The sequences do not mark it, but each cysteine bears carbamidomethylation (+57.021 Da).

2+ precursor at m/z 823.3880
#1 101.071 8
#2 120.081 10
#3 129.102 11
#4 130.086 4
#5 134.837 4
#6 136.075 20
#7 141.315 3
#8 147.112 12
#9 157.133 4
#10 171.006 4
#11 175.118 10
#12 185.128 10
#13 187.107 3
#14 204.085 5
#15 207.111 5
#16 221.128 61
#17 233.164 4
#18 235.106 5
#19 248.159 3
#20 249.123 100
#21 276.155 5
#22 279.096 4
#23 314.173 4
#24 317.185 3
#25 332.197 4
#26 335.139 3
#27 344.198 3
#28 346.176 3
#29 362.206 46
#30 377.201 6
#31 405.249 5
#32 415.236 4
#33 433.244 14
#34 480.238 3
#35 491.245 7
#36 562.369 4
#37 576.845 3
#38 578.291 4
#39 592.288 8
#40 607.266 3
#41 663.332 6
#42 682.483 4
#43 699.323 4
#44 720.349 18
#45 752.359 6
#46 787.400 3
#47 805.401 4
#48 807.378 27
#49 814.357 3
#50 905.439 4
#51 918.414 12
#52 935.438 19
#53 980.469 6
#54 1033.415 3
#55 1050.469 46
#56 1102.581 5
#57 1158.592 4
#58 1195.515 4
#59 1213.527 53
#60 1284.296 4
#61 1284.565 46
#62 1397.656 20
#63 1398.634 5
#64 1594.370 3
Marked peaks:
101.071 → imm(Q)
120.081 → imm(F)
129.102 → y1-H2O+
130.086 → y1-NH3+
136.075 → imm(Y)
147.112 → y1+
157.133 → internal-LA-CO
185.128 → internal-LA
207.111 → internal-AY-CO
221.128 → a2+
235.106 → internal-AY
249.123 → b2+
276.155 → y2+
279.096 → internal-YD
332.197 → internal-FLA
344.198 → b3-H2O+
362.206 → b3+
377.201 → y3+
405.249 → a4+
415.236 → b4-H2O+
433.244 → b4+
491.245 → y4+
578.291 → b5-H2O+
592.288 → y5+
607.266 → y11++
663.332 → y6+
699.323 → y13++
720.349 → y7+
807.378 → y8+
918.414 → y9-NH3+
935.438 → y9+
1050.469 → y10+
1195.515 → y11-H2O+
1213.527 → y11+
1284.565 → y12+
1397.656 → y13+
Suggested sequence: TFLAYDQSGATNTEK (near certain)
Monoisotopic mass: 1644.7631 Da
Bonds covered: 13 of 14
Neutral mass: 1644.761 Da
Order not fixed by the main ion series: T1-F2

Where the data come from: The sample originates from Marchantia polymorpha. The sample: run type: fraction series; material: thallus with rhizoids; pooled conditions: Tak-1, Tak-2, Mpfer-1, Mpmri-1; extract: strong cation exchange fractionation; fraction: SCX fraction 5. The protease used was trypsin. Spectra from Q Exactive Plus, fragmentation method HCD.